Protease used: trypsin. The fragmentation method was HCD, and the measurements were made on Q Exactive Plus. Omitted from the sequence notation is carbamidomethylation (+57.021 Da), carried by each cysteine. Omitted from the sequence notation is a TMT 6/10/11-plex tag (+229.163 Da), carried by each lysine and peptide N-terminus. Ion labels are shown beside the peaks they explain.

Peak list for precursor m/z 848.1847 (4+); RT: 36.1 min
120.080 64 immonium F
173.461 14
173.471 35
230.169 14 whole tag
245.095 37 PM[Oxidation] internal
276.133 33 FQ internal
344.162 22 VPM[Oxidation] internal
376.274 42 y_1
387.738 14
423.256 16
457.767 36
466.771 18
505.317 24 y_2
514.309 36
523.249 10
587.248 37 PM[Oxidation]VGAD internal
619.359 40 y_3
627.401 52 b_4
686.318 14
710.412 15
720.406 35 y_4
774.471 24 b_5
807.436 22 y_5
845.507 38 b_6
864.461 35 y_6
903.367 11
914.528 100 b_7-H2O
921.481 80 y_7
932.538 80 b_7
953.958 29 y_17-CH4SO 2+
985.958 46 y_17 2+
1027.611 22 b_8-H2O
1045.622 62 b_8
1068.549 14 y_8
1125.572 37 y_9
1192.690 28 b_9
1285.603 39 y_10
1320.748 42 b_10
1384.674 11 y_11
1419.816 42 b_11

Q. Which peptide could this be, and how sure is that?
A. GILNFASIFQVPM[Oxidation]VGADVCGFGGSTNEK [very strong]

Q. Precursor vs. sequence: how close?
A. Since the calculated m/z is 848.1873, the error works out to -3.1 ppm.

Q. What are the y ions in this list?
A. y1, y2, y3, y4, y5, y6, y7, y8, y9, y10, y11 and y17.

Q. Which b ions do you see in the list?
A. b4, b5, b6, b7, b8, b9, b10 and b11.